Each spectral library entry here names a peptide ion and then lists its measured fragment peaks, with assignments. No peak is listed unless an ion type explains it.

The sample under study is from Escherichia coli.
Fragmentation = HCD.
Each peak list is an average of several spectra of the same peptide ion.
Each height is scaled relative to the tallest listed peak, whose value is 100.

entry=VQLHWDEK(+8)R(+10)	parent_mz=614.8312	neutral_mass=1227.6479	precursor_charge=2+
101.071 / 8 <Q immonium>, 102.055 / 6 <E immonium>,
110.072 / 100 <H immonium>, 159.092 / 4 <W immonium>,
185.127 / 36 <y1>, 200.139 / 5 <a2>,
211.108 / 10 <b2-NH3>, 223.155 / 8 <internal LH-CO>,
228.134 / 24 <b2>, 242.149 / 11 <internal QL>,
251.150 / 12 <internal LH>, 296.150 / 4 <internal HW-CO>,
321.236 / 22 <y2>, 324.145 / 5 <internal HW>,
444.725 / 10 <y6^2>, 450.279 / 18 <y3>,
565.306 / 12 <y4>, 751.385 / 34 <y5>,
888.443 / 21 <y6>, 1001.528 / 13 <y7>
How sure: near certain, 99%

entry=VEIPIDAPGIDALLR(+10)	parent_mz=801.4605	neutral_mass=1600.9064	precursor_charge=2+
102.055 / 18 <E immonium>, 141.102 / 7 <internal AP-CO>,
143.117 / 7 <internal GI-CO>, 155.081 / 11 <internal PG>,
159.076 / 7 <internal DA-CO>, 169.097 / 12 <internal AP>,
171.112 / 7 <internal GI>, 185.127 / 46 <y1>,
187.071 / 8 <internal DA>, 199.180 / 9 <internal LL-CO>,
201.123 / 66 <a2>, 227.175 / 7 <internal LL>,
229.118 / 88 <b2>, 268.165 / 14 <internal PGI>,
298.211 / 6 <y2>, 326.170 / 75 <internal PID>,
383.191 / 14 <internal PGID>, 482.331 / 64 <y4>,
597.358 / 8 <y5>, 767.463 / 14 <y7>,
864.515 / 100 <y8>, 917.539 / 6 <y9-H2O>,
935.552 / 69 <y9>, 1050.579 / 45 <y10>,
1163.663 / 11 <y11>, 1260.715 / 31 <y12>
How sure: near certain, 99%